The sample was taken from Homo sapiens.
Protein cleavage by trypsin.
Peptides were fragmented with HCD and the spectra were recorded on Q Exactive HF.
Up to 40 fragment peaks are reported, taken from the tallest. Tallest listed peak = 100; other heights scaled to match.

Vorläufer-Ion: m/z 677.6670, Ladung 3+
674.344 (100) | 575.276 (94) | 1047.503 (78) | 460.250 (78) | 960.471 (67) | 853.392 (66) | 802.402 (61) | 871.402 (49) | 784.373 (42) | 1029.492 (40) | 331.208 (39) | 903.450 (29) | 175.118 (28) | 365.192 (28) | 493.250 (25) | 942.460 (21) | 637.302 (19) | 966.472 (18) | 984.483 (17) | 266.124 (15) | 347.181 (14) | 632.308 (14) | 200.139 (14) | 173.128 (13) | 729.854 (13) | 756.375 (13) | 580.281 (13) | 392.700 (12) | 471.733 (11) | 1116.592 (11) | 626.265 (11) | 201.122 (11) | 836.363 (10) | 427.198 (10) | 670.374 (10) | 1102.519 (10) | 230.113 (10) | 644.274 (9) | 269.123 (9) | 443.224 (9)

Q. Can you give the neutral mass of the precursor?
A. 2029.979 Da [(m/z − 1.00728) × 3].

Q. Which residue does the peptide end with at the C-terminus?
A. That is arginine (R).

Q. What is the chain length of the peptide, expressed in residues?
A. 19 residues in total.

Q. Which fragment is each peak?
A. 173.128: SL-CO internal; 175.118: y1; 200.139: a2; 201.122: SL internal; 230.113: TQ internal; 266.124: HQ internal; 331.208: y3; 347.181: b3-H2O; 365.192: b3; 392.700: y7-H2O 2+; 427.198: b8-H2O 2+; 443.224: y4-NH3; 460.250: y4; 471.733: y9-H2O 2+; 493.250: b4; 575.276: y5; 580.281: b5; 637.302: b6; 674.344: y6; 756.375: a7; 784.373: b7; 802.402: y7; 853.392: b8-H2O; 871.402: b8; 903.450: y8; 942.460: y9-H2O; 960.471: y9; 966.472: b9-H2O; 984.483: b9; 1029.492: y10-H2O; 1047.503: y10

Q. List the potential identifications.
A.
#1 NLHQSGFSLSGTQVDEGVR (prob. 99%)

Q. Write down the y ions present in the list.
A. y1, y3, y4, y5, y6, y7, y8, y9 and y10.

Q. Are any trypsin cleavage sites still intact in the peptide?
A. No site was missed.

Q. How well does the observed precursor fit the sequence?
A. We calculate m/z 677.6679, so the error is -1.3 ppm.